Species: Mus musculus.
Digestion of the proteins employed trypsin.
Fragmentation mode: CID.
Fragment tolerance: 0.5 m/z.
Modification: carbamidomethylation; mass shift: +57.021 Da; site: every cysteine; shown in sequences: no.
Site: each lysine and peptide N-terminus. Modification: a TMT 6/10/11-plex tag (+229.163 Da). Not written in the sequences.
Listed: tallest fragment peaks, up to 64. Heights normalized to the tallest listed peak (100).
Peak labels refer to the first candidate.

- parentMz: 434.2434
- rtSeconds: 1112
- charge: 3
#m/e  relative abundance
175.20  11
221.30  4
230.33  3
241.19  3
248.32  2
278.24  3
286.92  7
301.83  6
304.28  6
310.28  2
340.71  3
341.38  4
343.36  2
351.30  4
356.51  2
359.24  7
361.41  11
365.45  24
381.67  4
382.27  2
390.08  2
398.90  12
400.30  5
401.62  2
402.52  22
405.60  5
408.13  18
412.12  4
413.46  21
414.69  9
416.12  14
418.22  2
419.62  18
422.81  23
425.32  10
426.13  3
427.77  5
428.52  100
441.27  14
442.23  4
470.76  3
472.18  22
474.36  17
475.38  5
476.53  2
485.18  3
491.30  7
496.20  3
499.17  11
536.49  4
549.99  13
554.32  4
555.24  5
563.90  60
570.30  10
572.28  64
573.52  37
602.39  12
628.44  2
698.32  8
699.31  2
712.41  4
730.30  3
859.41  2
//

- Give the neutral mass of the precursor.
  Mass (neutral) 1299.708 Da, computed as (m/z − 1.00728) × 3.

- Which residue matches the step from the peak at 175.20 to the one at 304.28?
  Here the gap is 129.08, a match for glutamate (E) with its residue mass of 129.04.

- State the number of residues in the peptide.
  Peptide length = 9 residues.

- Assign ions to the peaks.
  175.20: y1, 304.28: y2, 359.24: b1, 361.41: y3, 365.45: b4^2, 428.52: p-H2O^3, 472.18: y8^2 or b2, 499.17: b7^2, 563.90: b8^2, 572.28: y5

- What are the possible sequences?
  EITRPNGER 0.99

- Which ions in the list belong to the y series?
  y1, y2, y3 and y5.

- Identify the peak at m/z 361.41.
  The ion observed at m/z 361.41 is y3. It represents the last 3 residues (GER), charge 1+.

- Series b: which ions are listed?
  b1, b4, b7 and b8.

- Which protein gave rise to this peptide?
  Zinc finger MYM-type protein 3 (Zmym3, Q9JLM4), residues 1122 to 1130.